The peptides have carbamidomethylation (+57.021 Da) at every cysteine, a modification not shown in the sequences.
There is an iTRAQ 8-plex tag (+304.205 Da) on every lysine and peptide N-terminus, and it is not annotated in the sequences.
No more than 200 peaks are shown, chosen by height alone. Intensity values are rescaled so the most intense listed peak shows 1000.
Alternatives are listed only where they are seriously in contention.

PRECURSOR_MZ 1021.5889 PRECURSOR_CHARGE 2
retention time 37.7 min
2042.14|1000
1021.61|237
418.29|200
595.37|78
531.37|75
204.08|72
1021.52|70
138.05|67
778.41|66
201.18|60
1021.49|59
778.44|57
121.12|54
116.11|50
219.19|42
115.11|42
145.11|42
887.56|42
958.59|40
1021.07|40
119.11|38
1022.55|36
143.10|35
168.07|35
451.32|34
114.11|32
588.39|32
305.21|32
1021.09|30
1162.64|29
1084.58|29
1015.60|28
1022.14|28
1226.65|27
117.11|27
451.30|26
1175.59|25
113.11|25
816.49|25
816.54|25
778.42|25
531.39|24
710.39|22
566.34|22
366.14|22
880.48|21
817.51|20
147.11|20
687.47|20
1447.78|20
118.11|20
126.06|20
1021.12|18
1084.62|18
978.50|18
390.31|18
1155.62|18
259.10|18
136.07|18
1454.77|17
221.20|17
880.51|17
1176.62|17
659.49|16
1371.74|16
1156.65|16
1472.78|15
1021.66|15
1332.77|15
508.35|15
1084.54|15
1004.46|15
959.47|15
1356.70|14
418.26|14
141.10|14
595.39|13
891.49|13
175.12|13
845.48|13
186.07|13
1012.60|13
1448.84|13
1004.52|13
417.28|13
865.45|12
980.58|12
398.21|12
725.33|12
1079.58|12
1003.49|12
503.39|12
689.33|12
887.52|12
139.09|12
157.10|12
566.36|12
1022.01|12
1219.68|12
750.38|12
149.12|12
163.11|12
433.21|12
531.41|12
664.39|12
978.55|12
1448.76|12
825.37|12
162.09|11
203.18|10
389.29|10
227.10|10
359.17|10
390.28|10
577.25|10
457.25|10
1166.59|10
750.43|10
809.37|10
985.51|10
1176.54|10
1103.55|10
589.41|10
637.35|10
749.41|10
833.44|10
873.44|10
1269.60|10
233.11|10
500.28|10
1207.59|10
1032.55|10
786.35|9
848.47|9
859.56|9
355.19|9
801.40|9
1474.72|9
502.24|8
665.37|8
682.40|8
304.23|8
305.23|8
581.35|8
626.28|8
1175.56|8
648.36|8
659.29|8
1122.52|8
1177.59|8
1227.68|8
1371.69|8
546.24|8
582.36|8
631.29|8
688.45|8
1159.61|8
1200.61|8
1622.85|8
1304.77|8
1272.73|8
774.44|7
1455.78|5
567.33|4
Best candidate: LIGVEAAGFGLDSGK, probability 0.99
Modified residues: only the fixed ones
Formula: C78[13C]14H152N22[15N]2O27
Matched intensity: 22%
Backbone bonds with an ion: 13 of 14
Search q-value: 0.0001
Order taken from the database: S13-G14
Fragment annotation: reporter 113.11, reporter 114.11, reporter 115.11, reporter 116.11, reporter 117.11, reporter 118.11, reporter 119.11, reporter 121.12, cleaved tag 305.21, b1 418.29, int. FGLD 433.21, y1 451.32, a2 503.39, b2 531.39, y3 595.37, b4 687.47, y4 710.39, y6 880.51, b6 887.56, b7 958.59, precursor-H2O²⁺ 1012.60, b8 1015.60, y8 1084.58, y9 1155.62, b10 1219.68, y10 1226.65, b11 1332.77, b12 1447.78, y12 1454.77, y12+i 1455.78

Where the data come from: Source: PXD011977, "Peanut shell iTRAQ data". Organism of origin: Arachis hypogaea. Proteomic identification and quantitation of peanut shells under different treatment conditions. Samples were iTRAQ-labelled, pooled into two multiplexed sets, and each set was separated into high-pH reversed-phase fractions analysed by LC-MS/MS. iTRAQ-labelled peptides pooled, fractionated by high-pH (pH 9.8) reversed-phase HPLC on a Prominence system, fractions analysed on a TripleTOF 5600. Digestion: trypsin. Which instrument? TripleTOF 5600.